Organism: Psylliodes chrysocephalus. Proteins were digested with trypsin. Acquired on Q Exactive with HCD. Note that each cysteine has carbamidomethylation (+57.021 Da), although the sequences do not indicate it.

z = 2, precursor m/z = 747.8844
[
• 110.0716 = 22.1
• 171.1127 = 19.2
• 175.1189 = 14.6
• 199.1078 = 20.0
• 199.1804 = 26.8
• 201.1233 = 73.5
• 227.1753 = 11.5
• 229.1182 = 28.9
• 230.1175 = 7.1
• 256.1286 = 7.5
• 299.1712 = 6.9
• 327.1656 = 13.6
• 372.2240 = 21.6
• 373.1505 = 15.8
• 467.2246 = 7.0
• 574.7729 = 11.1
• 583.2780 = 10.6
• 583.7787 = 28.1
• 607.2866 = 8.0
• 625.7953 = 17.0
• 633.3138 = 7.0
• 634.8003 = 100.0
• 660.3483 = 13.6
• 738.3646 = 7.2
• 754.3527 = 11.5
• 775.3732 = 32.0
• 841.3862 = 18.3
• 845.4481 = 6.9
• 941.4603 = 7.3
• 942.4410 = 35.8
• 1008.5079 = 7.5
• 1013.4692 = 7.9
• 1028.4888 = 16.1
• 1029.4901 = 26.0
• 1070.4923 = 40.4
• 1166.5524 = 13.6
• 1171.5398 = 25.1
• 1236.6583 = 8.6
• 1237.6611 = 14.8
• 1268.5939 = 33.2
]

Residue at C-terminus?
The residue is arginine (R).

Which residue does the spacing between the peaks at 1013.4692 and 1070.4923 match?
Difference 57.0231, in line with glycine (G) (residue mass 57.0215).

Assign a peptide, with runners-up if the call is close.
ILPTGATSFTEAMR [99%]

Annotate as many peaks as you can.
  175.1189 y1
  607.2866 y5
  754.3527 y6
  841.3862 y7
  942.4410 y8
  1013.4692 y9
  1070.4923 y10
  1171.5398 y11
  1268.5939 y12
  634.8003 y12^2
  227.1753 b2
  625.7953 y12-H2O^2
  199.1804 a2
  171.1127 int(PT-CO)
  199.1078 int(PT)
  256.1286 int(PTG)
  327.1656 int(PTGA)